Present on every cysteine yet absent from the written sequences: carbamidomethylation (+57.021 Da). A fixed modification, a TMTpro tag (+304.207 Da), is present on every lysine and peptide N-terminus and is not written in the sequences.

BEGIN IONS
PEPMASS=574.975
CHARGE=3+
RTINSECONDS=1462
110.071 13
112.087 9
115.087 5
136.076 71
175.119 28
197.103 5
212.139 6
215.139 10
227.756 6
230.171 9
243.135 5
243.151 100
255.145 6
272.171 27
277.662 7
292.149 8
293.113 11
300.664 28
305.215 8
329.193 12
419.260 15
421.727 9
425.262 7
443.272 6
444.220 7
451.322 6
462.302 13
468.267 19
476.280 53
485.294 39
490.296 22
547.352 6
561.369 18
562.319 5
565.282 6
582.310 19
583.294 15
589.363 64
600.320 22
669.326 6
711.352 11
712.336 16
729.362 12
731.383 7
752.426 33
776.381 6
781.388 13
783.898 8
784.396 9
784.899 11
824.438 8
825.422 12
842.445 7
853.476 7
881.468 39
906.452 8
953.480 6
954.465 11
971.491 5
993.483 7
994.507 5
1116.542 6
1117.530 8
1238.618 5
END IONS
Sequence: NGLYEIEN(+0.98)GRPR, secure
Modifications: deamidation on N8
Molecular formula: C68[13C]7H120N20[15N]2O24
Intensity explained: 76%
Cleavages seen: 10 of 11
From protein: ADP-ribose pyrophosphatase, mitochondrial (NUDT9, Q9BW91)
Taxon: Homo sapiens
Observed mass: 1721.903 Da
Order taken from the database: G9-R10
Ions assigned: 175.119 y1; 272.171 y2; 485.294 y4; 243.151 y4^2; 600.320 y5; 300.664 y5^2; 729.362 y6; 842.445 y7; 421.727 y7^2; 971.491 y8; 419.260 b1; 476.280 b2; 589.363 b3; 752.426 b4; 881.468 b5; 1238.618 b8; 255.145 y2-NH3; 468.267 y4-NH3; 583.294 y5-NH3; 292.149 y5-NH3^2; 711.352 y6-H2O; 712.336 y6-NH3; 824.438 y7-H2O; 825.422 y7-NH3; 953.480 y8-H2O; 954.465 y8-NH3; 1116.542 y9-H2O; 1117.530 y9-NH3; 561.369 a3; 853.476 a5; 215.139 EI-CO internal; 243.135 EI internal; 293.113 YE internal; 112.087 imm R-NH3; 136.076 imm Y; 305.215 whole tag

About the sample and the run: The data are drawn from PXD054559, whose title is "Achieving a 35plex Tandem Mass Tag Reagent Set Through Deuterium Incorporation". The sample was obtained from Homo sapiens. The sample: material: cells. Proteins were cut into peptides with trypsin. Fragmentation by HCD.